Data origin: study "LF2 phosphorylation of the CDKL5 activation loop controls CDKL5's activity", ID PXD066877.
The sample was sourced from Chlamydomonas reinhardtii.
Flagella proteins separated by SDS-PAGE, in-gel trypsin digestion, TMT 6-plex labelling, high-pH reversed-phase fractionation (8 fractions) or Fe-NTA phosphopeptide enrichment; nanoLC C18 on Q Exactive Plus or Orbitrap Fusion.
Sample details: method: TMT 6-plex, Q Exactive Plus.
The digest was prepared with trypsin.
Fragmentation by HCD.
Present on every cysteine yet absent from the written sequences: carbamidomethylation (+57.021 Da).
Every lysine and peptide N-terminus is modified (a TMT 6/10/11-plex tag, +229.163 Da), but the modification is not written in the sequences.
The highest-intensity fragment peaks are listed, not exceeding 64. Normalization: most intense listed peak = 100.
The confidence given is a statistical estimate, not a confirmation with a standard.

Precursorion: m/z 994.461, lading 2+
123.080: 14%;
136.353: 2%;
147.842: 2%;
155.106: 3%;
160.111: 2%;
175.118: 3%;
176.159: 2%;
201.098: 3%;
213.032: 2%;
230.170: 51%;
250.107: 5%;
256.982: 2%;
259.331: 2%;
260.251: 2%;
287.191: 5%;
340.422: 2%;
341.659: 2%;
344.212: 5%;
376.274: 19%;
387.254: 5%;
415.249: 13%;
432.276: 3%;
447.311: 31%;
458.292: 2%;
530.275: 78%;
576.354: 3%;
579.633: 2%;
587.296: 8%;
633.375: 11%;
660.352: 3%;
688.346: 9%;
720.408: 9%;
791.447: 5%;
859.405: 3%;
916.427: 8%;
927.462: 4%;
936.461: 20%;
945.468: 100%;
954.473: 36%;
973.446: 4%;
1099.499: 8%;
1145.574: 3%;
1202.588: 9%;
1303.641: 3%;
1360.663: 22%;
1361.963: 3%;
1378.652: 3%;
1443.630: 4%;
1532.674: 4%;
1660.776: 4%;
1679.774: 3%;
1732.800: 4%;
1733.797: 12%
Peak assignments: 376.27: y1 | 447.31: y2 | 576.35: y3 | 633.38: y4 | 720.41: y5 | 791.45: y6 | 287.19: b1 | 344.21: b2 | 415.25: b3 | 530.28: b4 | 587.30: b5 | 688.35: b6 | 859.41: b9 | 916.43: b10 | 973.45: b11 | 1145.57: y12-H3PO4 | 1202.59: y13-H3PO4 | 1303.64: y14-H3PO4 | 1360.66: y15-H3PO4 | 1099.50: b13-H3PO4 | 1443.63: b17-H3PO4 | 387.25: a3 | 660.35: a6 | 945.47: p-H3PO4(2+) | 230.17: intact tag
Sequences that fit:
* GGADGTGGGGGGS(ph)ASGEAK (near certain, 99%)
Formula: C70[13C]8H129N22[15N]2O34P | Calculated mass: 1986.9050 Da | Share of listed intensity explained: 74% | Bond coverage: 15 of 18 | Measured neutral mass: 1986.907 Da | Order not fixed by the main ion series: G12-S13